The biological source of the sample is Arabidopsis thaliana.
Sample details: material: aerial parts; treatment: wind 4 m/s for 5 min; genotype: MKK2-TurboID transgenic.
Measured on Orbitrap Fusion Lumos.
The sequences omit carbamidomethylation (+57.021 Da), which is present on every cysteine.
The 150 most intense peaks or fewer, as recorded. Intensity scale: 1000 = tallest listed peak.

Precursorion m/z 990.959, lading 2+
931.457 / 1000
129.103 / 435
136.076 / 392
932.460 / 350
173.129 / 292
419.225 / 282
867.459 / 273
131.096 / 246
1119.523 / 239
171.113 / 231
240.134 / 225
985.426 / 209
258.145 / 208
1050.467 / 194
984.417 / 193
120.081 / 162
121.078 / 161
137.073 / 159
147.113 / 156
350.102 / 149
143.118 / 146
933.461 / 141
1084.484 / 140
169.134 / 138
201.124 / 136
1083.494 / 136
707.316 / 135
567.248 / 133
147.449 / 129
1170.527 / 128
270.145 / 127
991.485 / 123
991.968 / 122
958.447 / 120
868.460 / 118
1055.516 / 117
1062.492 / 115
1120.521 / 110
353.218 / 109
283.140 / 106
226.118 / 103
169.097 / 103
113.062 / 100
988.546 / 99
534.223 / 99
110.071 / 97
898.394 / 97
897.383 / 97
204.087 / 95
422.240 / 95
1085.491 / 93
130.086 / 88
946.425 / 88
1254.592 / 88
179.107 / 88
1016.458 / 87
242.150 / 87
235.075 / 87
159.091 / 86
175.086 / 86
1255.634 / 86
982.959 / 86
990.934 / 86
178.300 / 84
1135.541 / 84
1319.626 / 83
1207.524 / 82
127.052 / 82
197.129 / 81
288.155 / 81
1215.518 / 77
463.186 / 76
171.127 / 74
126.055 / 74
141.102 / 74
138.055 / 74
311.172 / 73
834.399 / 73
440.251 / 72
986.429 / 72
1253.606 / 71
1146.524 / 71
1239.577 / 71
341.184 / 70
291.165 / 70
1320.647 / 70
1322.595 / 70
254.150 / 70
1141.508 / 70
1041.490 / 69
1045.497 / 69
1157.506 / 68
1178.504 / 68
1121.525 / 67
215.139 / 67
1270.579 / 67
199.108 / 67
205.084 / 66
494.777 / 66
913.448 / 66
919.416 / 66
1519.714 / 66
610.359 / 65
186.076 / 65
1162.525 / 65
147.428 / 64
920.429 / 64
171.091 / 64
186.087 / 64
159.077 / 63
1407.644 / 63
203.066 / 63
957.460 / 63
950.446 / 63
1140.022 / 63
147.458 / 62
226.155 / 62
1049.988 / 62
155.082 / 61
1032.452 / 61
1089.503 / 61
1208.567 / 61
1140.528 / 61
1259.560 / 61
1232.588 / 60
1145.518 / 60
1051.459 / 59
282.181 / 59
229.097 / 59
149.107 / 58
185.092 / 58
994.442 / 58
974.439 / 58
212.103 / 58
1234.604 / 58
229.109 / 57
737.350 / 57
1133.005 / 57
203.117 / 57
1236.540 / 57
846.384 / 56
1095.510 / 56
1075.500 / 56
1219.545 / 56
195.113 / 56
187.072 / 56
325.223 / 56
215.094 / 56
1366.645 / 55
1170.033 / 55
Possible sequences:
- M[Oxidation]SDLAQSLGMPPGLSEGM[Oxidation]K 99%
Cleavages seen: 13 of 18 | From protein: Nucleoid-associated protein At2g24020, chloroplastic (STIC2, O82230) | Position in protein: 164-182 | Species: Arabidopsis thaliana | Residues the ladder does not order: M1-S2, G13-L14, S15-M18
Fragment assignments:
ion	m/z
y(9)	931.46
y(1)-H2O	129.10
y(9) M+1	932.46
y(9)-CH4SO	867.46
y(11)	1119.52
int SLG-H2O	240.13
int SLG	258.15
b(10)	1050.47
y(1)	147.11
b(3)	350.10
y(9) M+2	933.46
y(5)	567.25
y(9)-CH4SO M+1	868.46
y(11)-CH4SO	1055.52
y(10)	1062.49
y(11) M+1	1120.52
b(5)	534.22
y(1)-NH3	130.09
b(2)	235.08
y(13)-CH4SO	1255.63
y(13)	1319.63
b(4)	463.19
y(8)	834.40
y(13) M+1	1320.65
y(11) M+2	1121.53
y(9)-H2O	913.45
b(9)	919.42
b(9) M+1	920.43
b(10)-H2O	1032.45
y(12)	1232.59
b(10) M+1	1051.46
y(7)	737.35